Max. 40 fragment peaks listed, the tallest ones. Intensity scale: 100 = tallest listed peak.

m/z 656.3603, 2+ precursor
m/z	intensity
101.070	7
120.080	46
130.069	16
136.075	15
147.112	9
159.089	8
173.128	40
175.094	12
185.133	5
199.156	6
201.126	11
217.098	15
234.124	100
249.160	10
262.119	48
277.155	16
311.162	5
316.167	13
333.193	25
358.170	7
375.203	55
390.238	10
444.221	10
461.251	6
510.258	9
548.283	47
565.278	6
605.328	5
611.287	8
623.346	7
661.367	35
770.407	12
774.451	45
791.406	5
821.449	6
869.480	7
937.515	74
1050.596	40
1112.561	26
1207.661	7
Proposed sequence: NFLYLISQWK (99%)
Error: +2.8 ppm
Share of listed intensity explained: 74%
Residues the ladder does not order: N1-F2
Annotated peaks:
101.070	7	imm(Q)
120.080	46	imm(F)
130.069	16	none
136.075	15	imm(Y)
147.112	9	y(1)
159.089	8	none
173.128	40	none
175.094	12	none
185.133	5	none
199.156	6	none
201.126	11	none
217.098	15	none
234.124	100	a(2)
249.160	10	LY-28 internal
262.119	48	b(2)
277.155	16	LY internal
311.162	5	none
316.167	13	y(2)-17
333.193	25	y(2)
358.170	7	none
375.203	55	b(3)
390.238	10	LYL internal
444.221	10	y(3)-17
461.251	6	y(3)
510.258	9	none
548.283	47	y(4)
565.278	6	none
605.328	5	none
611.287	8	none
623.346	7	none
661.367	35	y(5)
770.407	12	none
774.451	45	y(6)
791.406	5	none
821.449	6	none
869.480	7	none
937.515	74	y(7)
1050.596	40	y(8)
1112.561	26	none
1207.661	7	none

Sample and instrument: enzyme=trypsin.